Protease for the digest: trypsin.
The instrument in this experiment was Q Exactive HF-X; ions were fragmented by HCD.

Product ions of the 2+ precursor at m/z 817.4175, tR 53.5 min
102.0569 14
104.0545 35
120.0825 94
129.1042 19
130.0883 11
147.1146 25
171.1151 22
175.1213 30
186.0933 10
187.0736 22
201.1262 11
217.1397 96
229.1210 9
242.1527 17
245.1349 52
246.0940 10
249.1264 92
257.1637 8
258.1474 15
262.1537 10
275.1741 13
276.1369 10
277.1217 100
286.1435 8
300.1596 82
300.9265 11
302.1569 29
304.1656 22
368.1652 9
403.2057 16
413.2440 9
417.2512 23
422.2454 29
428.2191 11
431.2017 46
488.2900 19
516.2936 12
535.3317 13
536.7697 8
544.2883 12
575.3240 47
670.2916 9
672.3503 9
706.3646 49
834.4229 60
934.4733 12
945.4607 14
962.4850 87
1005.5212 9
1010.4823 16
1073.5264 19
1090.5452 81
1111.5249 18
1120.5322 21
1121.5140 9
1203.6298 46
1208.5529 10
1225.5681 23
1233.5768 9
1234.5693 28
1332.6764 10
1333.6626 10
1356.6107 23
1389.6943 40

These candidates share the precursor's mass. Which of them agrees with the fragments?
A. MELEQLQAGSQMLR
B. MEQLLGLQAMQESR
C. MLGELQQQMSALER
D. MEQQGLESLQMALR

The answer is C, MLGELQQQMSALER.

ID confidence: very strong, 99%
Fragment ions: {"y1": 175.1213, "y2": 304.1656, "y3": 417.2512, "y4": 488.2900, "y5": 575.3240, "y6": 706.3646, "y7": 834.4229, "y8": 962.4850, "y9": 1090.5452, "y10": 1203.6298, "y11": 1332.6764, "y12": 1389.6943, "b2": 245.1349, "b3": 302.1569, "b4": 431.2017, "b5": 544.2883, "b6": 672.3503, "y8-NH3": 945.4607, "y9-NH3": 1073.5264, "y9-H2O^2": 536.7697, "a2": 217.1397, "a4": 403.2057, "a5": 516.2936, "int LG": 171.1151, "int GE": 187.0736, "int LQ": 242.1527, "int LGE": 300.1596, "int LGEL": 413.2440, "int GELQ": 428.2191, "imm(E)": 102.0569, "imm(M)": 104.0545}